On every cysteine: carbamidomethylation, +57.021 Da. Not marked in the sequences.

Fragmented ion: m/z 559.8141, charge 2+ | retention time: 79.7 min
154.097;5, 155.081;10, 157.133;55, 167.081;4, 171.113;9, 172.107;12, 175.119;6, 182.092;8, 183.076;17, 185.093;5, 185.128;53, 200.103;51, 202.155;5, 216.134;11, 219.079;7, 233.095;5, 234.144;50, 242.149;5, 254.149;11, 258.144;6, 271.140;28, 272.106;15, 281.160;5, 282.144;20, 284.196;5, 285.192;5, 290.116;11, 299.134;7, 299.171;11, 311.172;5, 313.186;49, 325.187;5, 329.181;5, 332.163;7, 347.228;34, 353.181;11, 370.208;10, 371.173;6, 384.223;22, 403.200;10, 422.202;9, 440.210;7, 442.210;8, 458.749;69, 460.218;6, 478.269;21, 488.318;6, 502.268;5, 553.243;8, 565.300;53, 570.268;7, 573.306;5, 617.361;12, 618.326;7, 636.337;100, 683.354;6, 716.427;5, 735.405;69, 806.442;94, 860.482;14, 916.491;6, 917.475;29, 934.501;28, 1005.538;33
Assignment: IAQAVASMLSK, probability 99%
Modified residues: none | Elemental formula: C48H87N13O15S | Calculated mass: 1117.6165 Da | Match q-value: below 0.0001 | Protein: Oligopeptide/dipeptide ABC transporter, periplasmic substrate-binding protein (SPO3774, Q5LLZ1) | Protein positions: 372-382 | Organism: Ruegeria pomeroyi | Precursor neutral mass: 1117.614 Da | Order not shown by the fragments: S10-K11
Explained peaks: y(2)+ at 234.144, y(3)+ at 347.228, y(4)+ at 478.269, y(5)+ at 565.300, y(6)+ at 636.337, y(7)+ at 735.405, y(8)+ at 806.442, y(9)+ at 934.501, y(10)+ at 1005.538, b(2)+ at 185.128, b(3)+ at 313.186, b(4)+ at 384.223, y(2)-H2O+ at 216.134, y(6)-H2O+ at 618.326, y(9)-H2O+ at 916.491, y(9)-NH3+ at 917.475, y(9)-H2O++ at 458.749, a(2)+ at 157.133, a(3)+ at 285.192, internal AV at 171.113, internal AQ-CO at 172.107, internal AQ at 200.103, internal SM at 219.079, internal AVA at 242.149, internal VAS at 258.144, internal AQA at 271.140, internal ASM-H2O at 272.106, internal ASM at 290.116, internal QAV at 299.171, internal AVAS at 329.181, internal SML at 332.163, internal AQAV at 370.208, internal ASML at 403.200

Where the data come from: Organisms in this study: Alteromonas macleodii and Ruegeria pomeroyi DSS-3. Sample details: strain: DSS-3; material: cells; medium: acetate. The peptides come from proteins digested with trypsin. The data come from Orbitrap Fusion.